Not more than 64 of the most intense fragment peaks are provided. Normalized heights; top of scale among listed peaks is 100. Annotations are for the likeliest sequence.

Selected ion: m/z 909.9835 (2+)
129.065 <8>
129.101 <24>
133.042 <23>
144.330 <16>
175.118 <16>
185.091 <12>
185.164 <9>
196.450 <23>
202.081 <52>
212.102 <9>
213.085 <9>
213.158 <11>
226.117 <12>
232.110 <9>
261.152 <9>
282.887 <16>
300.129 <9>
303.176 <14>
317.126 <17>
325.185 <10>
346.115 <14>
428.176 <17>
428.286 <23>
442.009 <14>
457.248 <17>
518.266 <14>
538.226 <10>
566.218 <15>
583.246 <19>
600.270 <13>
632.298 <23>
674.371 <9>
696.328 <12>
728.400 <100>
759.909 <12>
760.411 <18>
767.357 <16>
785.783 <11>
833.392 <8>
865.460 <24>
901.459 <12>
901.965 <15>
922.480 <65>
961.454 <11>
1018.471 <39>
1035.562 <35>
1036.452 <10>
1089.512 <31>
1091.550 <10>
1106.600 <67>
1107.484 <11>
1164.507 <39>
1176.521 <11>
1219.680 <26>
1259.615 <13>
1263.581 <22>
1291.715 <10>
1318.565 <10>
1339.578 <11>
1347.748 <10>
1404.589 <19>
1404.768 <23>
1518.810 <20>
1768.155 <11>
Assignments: y1 (175.118), y3 (303.176), y6 (518.266), y8 (728.400), y9 (865.460), y10 (922.480), y11 (1035.562), y12 (1106.600), y13 (1219.680), y15 (1347.748), y15²⁺ (674.371), y16 (1404.768), y17 (1518.810), y17²⁺ (759.909), b2 (202.081), b7 (600.270), b12 (1091.550), b7-NH3 (583.246), b8-NH3 (696.328), b9-NH3 (767.357), precursor-NH3²⁺ (901.459), internal GA (129.065), internal NGGA (300.129), y17²⁺ iso1 (760.411), precursor-NH3²⁺ iso1 (901.965)
Likeliest peptide: SNVNGGAIAIGHPLGASGAR
How sure: confident
Modified residues: none
Formula: C76H127N27O25
Precursor error: +1.5 ppm
Cleavages seen: 13 of 19
Taxon: Sparus aurata
Precursor neutral mass: 1817.952 Da

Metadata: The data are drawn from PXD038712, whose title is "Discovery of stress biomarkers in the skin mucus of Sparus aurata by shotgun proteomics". The origin of the sample is Sparus aurata. Sample conditions: material: skin mucus; treatment: repeated net-handling. Digestion was done with trypsin. Source instrument: Q Exactive.